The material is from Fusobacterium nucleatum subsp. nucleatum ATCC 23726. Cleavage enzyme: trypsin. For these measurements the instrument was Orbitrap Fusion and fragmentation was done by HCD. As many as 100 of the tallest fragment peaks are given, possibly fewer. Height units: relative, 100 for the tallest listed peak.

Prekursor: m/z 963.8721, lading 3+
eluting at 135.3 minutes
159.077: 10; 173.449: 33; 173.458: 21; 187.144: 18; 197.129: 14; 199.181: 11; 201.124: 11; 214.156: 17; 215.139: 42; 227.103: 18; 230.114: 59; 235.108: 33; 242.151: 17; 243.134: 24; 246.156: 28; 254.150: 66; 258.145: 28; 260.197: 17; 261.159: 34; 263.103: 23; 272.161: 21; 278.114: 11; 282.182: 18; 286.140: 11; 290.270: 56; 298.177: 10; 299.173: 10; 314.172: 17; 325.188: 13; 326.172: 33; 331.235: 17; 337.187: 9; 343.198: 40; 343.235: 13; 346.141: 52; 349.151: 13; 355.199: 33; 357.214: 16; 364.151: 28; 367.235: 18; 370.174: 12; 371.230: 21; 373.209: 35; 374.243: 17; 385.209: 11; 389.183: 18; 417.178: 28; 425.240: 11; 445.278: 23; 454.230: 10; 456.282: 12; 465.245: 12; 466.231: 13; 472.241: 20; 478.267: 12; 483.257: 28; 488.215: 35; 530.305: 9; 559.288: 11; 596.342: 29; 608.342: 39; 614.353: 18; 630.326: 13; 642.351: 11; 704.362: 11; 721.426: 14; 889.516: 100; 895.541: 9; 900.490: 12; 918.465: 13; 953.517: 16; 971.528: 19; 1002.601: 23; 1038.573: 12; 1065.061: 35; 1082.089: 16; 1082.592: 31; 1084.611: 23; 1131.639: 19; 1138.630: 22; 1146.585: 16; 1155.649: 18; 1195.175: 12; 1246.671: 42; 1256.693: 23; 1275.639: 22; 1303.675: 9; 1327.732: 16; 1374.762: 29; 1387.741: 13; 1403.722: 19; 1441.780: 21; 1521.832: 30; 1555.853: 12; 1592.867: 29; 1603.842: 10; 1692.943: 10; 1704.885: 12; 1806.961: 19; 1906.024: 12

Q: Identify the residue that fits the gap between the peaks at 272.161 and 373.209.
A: Gap 101.048: threonine (T), residue mass 101.048.

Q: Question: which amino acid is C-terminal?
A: Lysine (K).

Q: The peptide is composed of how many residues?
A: 27 residues in total.

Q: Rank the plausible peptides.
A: GTITQIISAVVDVAFKDELPAIYNALK [99%]

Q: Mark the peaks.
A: y2 +LK 260.197, y3 +A 331.235, y4 +N 445.278, y5 +Y 608.342, y6 +I 721.426, y8 +PA 889.516, y9 +L 1002.601, y10 +E 1131.639, y11 +D 1246.671, y12 +K 1374.762, y13 +F 1521.832, y14 +A 1592.867, y16 +DV 1806.961, y17 +V 1906.024, y17^2+ 953.517, y19^2+ +AV 1038.573, y20^2+ +S 1082.089, y21^2+ +I 1138.630, y22^2+ +I 1195.175, b2 +GT 159.077, b3 +I 272.161, b4 +T 373.209, b6 +QI 614.353, b3-H2O 254.150, b4-H2O 355.199, b5-H2O 483.257, b6-H2O 596.342, SAV internal 258.145, LPA internal 282.182, DVA internal 286.140, NAL internal 299.173, VVD internal 314.172, ITQ-H2O internal 325.188, ITQ internal 343.198, YNA internal 349.151, SAVV internal 357.214, ISAV internal 371.230, AVVD internal 385.209, ITQI internal 456.282, PAIYN internal 559.288, PAIYNA internal 630.326, y20^2+ isotope 1082.592

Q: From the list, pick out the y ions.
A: y2, y3, y4, y5, y6, y8, y9, y10, y11, y12, y13, y14, y16, y17, y19, y20, y21 and y22.